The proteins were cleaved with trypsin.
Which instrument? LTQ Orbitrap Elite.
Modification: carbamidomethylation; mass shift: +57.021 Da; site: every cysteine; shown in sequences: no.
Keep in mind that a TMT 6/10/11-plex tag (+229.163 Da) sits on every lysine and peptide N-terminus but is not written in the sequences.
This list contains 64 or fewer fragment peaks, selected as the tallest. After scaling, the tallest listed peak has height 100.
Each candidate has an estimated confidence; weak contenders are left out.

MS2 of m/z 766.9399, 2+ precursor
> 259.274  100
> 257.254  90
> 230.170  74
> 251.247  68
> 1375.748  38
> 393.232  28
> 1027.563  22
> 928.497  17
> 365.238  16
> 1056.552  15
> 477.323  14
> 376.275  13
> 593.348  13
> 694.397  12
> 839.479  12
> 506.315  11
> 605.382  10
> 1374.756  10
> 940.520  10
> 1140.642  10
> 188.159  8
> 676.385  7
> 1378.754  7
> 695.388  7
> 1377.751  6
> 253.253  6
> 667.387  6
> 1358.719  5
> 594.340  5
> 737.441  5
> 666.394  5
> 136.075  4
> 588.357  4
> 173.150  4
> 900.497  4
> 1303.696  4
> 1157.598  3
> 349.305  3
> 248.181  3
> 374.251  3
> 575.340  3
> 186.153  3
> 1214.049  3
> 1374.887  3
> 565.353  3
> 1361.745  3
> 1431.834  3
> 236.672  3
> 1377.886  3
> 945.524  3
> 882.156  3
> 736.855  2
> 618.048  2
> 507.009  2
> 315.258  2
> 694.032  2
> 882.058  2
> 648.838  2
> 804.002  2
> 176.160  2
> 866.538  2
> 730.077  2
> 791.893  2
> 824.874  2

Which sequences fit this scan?
1. YLSTAYQTK 99%

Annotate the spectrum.
mz,ion
136.075,Imm-Y
230.170,whole tag
365.238,a(1)
376.275,y(1)
393.232,b(1)
477.323,y(2)
506.315,b(2)
565.353,a(3)
575.340,b(3)-H2O
588.357,y(3)-NH3
593.348,b(3)
605.382,y(3)
676.385,b(4)-H2O
694.397,b(4)
839.479,y(5)
900.497,a(6)
928.497,b(6)
940.520,y(6)
1027.563,y(7)
1056.552,b(7)
1140.642,y(8)
1157.598,b(8)

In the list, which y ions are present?
y1, y2, y3, y5, y6, y7 and y8.

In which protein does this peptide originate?
CLIC N-terminal domain-containing protein (MGAL_10B092320A, A0A8B6C045), residues 215 to 223; number of other genes with the same peptide: 1.

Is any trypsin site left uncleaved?
Missed sites: 0.

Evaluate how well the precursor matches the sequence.
The calculated m/z comes out at 766.9399, for an error of 0.0 ppm.